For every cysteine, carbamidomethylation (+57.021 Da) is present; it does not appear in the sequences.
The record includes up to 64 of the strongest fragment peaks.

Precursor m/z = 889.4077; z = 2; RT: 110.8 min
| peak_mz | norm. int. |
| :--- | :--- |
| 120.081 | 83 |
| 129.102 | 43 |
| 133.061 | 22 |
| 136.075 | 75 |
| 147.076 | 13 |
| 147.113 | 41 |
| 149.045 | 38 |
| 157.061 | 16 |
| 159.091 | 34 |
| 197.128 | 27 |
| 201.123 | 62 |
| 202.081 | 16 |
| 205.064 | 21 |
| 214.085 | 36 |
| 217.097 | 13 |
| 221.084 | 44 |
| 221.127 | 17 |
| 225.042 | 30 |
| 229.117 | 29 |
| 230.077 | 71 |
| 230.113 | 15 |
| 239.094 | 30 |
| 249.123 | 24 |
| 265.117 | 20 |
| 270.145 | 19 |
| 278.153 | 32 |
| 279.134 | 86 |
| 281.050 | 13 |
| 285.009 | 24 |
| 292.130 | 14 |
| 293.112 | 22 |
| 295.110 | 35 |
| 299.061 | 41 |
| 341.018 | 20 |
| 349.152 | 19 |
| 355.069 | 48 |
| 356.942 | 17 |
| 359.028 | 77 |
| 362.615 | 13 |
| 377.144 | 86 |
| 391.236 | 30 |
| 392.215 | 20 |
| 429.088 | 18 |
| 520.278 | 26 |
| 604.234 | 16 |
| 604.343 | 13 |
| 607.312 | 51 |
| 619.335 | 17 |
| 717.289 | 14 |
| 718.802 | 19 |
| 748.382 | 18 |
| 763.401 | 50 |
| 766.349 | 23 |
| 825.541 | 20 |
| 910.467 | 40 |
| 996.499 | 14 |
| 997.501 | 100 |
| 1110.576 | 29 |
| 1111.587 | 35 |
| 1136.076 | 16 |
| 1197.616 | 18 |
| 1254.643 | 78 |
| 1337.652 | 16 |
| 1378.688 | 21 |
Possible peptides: {"NDFM[Oxidation]GSLSFGVSELMK": "confident, 99%"}
Mods: oxidation on M4
Error: -3.0 ppm
Explained intensity: 42%
Backbone bonds with an ion: 13 of 15
From protein: Protein kinase C alpha type (PRKCA, P17252)
Location: 253-268
Organism: Homo sapiens
Neutral mass: 1776.801 Da
Stretches of unproven order: N1-D2, G10-V11
Assignments: F immonium at 120.081 | y(1)-H2O at 129.102 | y(1) at 147.113 | a(2) at 202.081 | b(2) at 230.077 | y(2) at 278.153 | internal-SFG at 292.130 | a(3) at 349.152 | b(3) at 377.144 | y(3) at 391.236 | y(4) at 520.278 | b(6)-CH4SO at 604.234 | y(5) at 607.312 | y(7) at 763.401 | y(8) at 910.467 | y(9) at 997.501 | y(10) at 1110.576 | y(10) M+1 at 1111.587 | y(11) at 1197.616 | y(12) at 1254.643

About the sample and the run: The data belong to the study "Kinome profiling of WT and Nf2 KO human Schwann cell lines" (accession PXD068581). Sample species: Homo sapiens. Kinome profiling of an immortalized human Schwann cell line (02.3 2lambda) comparing a control line with three NF2 knockout clones generated by CRISPR-Cas9, to find kinases altered by NF2 loss in schwannoma models. Kinases were enriched by multiplexed inhibitor beads and measured by LC-MS/MS. Protease for the digest: trypsin. Peptides were fragmented with HCD and the spectra were recorded on Q Exactive HF.